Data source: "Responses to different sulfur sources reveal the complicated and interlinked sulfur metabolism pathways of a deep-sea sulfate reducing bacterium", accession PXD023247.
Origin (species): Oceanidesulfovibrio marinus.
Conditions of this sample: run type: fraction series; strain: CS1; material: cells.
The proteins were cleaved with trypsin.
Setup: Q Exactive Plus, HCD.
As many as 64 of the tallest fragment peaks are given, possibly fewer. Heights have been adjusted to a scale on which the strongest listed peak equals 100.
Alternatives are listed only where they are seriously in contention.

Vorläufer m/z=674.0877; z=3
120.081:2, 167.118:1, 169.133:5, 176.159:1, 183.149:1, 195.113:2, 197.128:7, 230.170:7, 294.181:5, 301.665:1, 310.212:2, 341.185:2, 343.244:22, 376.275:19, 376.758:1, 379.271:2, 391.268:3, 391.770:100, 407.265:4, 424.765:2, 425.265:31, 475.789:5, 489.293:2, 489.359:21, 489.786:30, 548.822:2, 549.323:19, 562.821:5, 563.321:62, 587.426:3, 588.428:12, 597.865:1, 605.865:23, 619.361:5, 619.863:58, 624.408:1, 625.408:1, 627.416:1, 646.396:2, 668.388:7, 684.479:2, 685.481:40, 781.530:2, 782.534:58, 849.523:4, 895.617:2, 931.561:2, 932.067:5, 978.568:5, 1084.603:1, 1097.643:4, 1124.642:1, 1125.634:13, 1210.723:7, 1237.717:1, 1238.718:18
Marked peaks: {"120.081": "Imm-F", "167.118": "PP-CO internal", "169.133": "PV-CO internal", "195.113": "PP internal", "197.128": "PV internal", "230.170": "tag ion", "294.181": "PPV internal", "310.212": "PVI internal", "343.244": "y4^2+", "376.275": "y1", "391.770": "y5^2+", "407.265": "LPPV internal", "425.265": "b3^2+", "489.359": "y2", "489.786": "b4^2+", "563.321": "b5^2+", "587.426": "b1", "588.428": "y3", "619.863": "b6^2+", "668.388": "b7^2+", "685.481": "y4", "782.534": "y5", "849.523": "b3", "895.617": "y6", "978.568": "b4", "1097.643": "a5", "1125.634": "b5", "1210.723": "a6", "1238.718": "b6"}
Candidates, best first:
* (tmt)-K(tmt)FDEFLPPVIK(tmt)	very high
Modified residues: a TMT 6/10/11-plex tag on the N-terminus, a TMT 6/10/11-plex tag on K1 and a TMT 6/10/11-plex tag on K11
Calculated mass: 2019.2377 Da
Precursor mass error: +1.8 ppm
Bonds covered: 9 of 10
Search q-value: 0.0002
Protein's organism: Oceanidesulfovibrio marinus
Observed mass: 2019.241 Da
Residues the ladder does not order: F2-D3